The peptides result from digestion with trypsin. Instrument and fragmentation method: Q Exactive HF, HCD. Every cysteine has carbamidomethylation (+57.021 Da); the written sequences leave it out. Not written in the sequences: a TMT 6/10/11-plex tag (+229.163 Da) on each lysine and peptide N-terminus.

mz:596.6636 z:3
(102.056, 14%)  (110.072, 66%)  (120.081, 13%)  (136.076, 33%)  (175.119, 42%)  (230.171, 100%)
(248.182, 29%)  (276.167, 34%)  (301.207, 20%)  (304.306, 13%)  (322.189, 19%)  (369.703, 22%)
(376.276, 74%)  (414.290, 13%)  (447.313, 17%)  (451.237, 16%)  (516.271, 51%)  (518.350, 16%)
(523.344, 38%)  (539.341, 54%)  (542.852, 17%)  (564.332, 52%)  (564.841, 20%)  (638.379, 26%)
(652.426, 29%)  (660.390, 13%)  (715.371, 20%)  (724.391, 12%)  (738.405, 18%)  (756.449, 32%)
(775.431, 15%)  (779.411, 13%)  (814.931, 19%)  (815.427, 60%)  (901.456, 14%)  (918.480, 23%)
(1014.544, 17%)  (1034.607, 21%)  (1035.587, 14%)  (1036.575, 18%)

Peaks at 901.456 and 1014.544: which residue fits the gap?
The residue matching the gap of 113.088 is leucine or isoleucine (L/I), residue mass 113.084.

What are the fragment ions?
376.276 (y(1) +K) | 523.344 (y(2) +F) | 738.405 (b(4)) | 369.703 (b(4)^2) | 901.456 (b(5) +Y) | 451.237 (b(5)^2) | 1014.544 (b(6) +I) | 102.056 (E immonium) | 110.072 (H immonium) | 120.081 (F immonium) | 136.076 (Y immonium) | 230.171 (intact tag)

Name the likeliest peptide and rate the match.
LEHEYIHNFK [90%]